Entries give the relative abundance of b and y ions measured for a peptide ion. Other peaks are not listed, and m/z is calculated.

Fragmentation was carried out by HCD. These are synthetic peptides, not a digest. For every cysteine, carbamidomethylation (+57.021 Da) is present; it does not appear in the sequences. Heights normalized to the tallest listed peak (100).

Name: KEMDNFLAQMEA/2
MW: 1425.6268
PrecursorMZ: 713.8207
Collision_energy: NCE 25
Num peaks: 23
219.098 22 y2
258.145 2 b2
350.138 51 y3
383.165 2 b6²⁺
389.185 3 b3
439.707 15 b7²⁺
475.226 28 b8²⁺
478.197 18 y4
504.212 6 b4
539.255 38 b9²⁺
549.234 13 y5
604.776 27 b10²⁺
618.255 5 b5
662.318 5 y6
669.297 17 b11²⁺
765.324 24 b6
809.386 2 y7
878.408 61 b7
923.429 1 y8
949.445 50 b8
1077.503 100 b9
1208.544 37 b10
1337.586 1 b11

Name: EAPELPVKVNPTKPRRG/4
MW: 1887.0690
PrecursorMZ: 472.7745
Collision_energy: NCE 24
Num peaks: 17
201.087 5 b2
342.205 2 y9³⁺
384.904 2 y10³⁺
406.248 5 y7²⁺
417.926 1 y11³⁺
450.277 72 y12³⁺
463.270 6 y8²⁺
487.972 29 y13³⁺
512.804 4 y9²⁺
530.986 17 y14³⁺
563.337 100 y15³⁺
576.852 5 y10²⁺
587.016 1 y16³⁺
626.386 2 y11²⁺
674.912 11 y12²⁺
731.454 1 y13²⁺
795.976 1 y14²⁺

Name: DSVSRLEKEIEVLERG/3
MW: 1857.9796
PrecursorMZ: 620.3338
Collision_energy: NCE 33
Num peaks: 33
203.066 17 b2
232.140 7 y2
237.637 1 y4²⁺
302.135 3 b3
351.693 1 y6²⁺
361.183 16 y3
389.167 2 b4
408.235 4 y7²⁺
458.248 4 b8²⁺
474.267 50 y4
522.770 69 b9²⁺
536.803 9 y9²⁺
545.268 8 b5
573.336 77 y5
579.312 29 b10²⁺
601.325 3 y10²⁺
643.833 15 b11²⁺
657.867 2 y11²⁺
658.352 11 b6
693.367 5 b12²⁺
702.378 100 y6
735.917 4 y12²⁺
749.909 2 b13²⁺
779.433 29 y13²⁺
787.394 38 b7
814.430 2 b14²⁺
815.462 46 y7
828.968 16 y14²⁺
872.484 2 y15²⁺
915.489 19 b8
944.505 16 y8
1044.532 13 b9
1072.600 3 y9

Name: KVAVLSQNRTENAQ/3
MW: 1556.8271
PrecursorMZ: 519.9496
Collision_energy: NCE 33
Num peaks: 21
147.076 100 y1
218.114 21 y2
228.171 9 b2
256.184 1 b5²⁺
299.208 8 b3
299.700 2 b6²⁺
332.156 2 y3
398.276 30 b4
420.751 1 b8²⁺
498.801 8 b9²⁺
511.360 23 b5
549.325 6 b10²⁺
598.392 5 b6
613.846 36 b11²⁺
670.868 96 b12²⁺
706.386 46 b13²⁺
718.348 2 y6
726.451 2 b7
832.391 5 y7
960.449 2 y8
1047.481 1 y9

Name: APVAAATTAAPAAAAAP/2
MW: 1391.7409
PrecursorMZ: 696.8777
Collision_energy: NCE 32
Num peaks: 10
116.071 49 y1
169.097 31 b2
187.108 33 y2
339.203 15 b4
410.240 20 b5
568.309 43 y7
683.372 12 b8
754.409 26 b9
825.446 100 b10
993.536 22 b12

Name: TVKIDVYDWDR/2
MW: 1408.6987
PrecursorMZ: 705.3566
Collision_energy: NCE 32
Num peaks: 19
175.119 25 y1
201.123 12 b2
290.146 3 y2
329.218 8 b3
442.302 20 b4
476.225 38 y3
557.329 6 b5
591.252 9 y4
605.299 58 y9²⁺
654.833 3 y10²⁺
656.398 2 b6
754.315 28 y5
819.461 1 b7
853.384 39 y6
934.488 1 b8
968.411 100 y7
1081.495 83 y8
1209.590 33 y9
1235.594 1 b10

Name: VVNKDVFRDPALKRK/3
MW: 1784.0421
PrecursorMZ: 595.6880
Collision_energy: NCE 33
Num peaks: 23
147.113 8 y1
199.144 19 b2
303.214 2 y2
308.219 1 y5²⁺
313.187 4 b3
356.745 22 y6²⁺
431.309 1 y3
441.282 1 b4
479.777 1 b8²⁺
492.309 2 y8²⁺
537.291 9 b9²⁺
544.393 3 y4
556.309 3 b5
565.843 6 y9²⁺
615.378 23 y10²⁺
655.377 2 b6
672.891 48 y11²⁺
712.483 39 y6
736.938 25 y12²⁺
741.925 1 b13²⁺
793.960 100 y13²⁺
843.494 18 y14²⁺
1073.574 4 b9

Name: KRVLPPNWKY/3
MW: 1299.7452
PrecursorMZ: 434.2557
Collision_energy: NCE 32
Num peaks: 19
182.081 37 y1
192.640 4 b3²⁺
249.182 10 b4²⁺
285.203 18 b2
297.708 86 b5²⁺
310.176 39 y2
346.234 12 b6²⁺
354.179 5 y5²⁺
384.272 20 b3
402.706 24 y6²⁺
403.256 7 b7²⁺
496.255 20 y3
497.356 100 b4
594.409 18 b5
610.298 19 y4
707.351 61 y5
804.404 30 y6
805.504 18 b7
991.584 4 b8

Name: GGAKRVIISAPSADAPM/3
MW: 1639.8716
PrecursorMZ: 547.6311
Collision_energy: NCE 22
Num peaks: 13
150.058 2 y1
247.111 78 y2
318.148 3 y3
477.298 2 b10²⁺
525.825 1 b11²⁺
569.341 2 b12²⁺
569.352 2 b6
604.859 3 b13²⁺
662.373 28 b14²⁺
682.436 1 b7
697.891 100 b15²⁺
795.520 1 b8
953.589 1 b10

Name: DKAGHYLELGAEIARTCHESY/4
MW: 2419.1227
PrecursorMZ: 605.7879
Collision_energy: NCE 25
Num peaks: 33
182.081 94 y1
244.129 11 b2
255.127 7 b5²⁺
269.113 23 y2
336.659 26 b6²⁺
393.201 45 b7²⁺
398.156 4 y3
457.722 44 b8²⁺
490.253 16 b14³⁺
502.905 10 y13³⁺
509.247 30 b5
514.264 47 b9²⁺
542.286 5 b15³⁺
542.775 8 b10²⁺
568.761 9 y9²⁺
578.293 6 b11²⁺
633.283 13 y10²⁺
637.968 6 y16³⁺
642.815 8 b12²⁺
668.801 8 y11²⁺
674.999 14 b18³⁺
683.655 8 y17³⁺
697.312 100 y12²⁺
699.357 8 b13²⁺
702.662 13 y18³⁺
718.013 25 b19³⁺
726.341 79 y19³⁺
747.024 7 b20³⁺
753.854 57 y13²⁺
818.375 77 y14²⁺
874.917 35 y15²⁺
914.437 15 b8
956.449 7 y16²⁺

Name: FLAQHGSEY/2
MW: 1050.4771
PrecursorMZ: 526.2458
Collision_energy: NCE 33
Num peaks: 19
182.081 61 y1
261.160 45 b2
311.124 2 y2
332.197 5 b3
371.188 1 b7²⁺
396.170 1 y7²⁺
398.156 1 y3
435.709 3 b8²⁺
452.712 1 y8²⁺
455.177 2 y4
460.255 2 b4
592.236 100 y5
597.314 8 b5
654.336 6 b6
720.295 5 y6
741.368 11 b7
791.332 97 y7
870.410 15 b8
904.416 27 y8

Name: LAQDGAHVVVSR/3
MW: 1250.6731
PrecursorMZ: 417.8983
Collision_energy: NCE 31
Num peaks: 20
175.119 18 y1
185.128 30 b2
262.151 21 y2
313.187 1 b3
347.169 1 b7²⁺
348.711 53 y6²⁺
361.219 37 y3
384.230 6 y7²⁺
412.741 42 y8²⁺
460.288 100 y4
470.254 38 y9²⁺
485.235 1 b5
534.283 15 y10²⁺
559.356 84 y5
569.802 54 y11²⁺
693.331 1 b7
696.415 45 y6
767.452 8 y7
824.474 25 y8
939.501 34 y9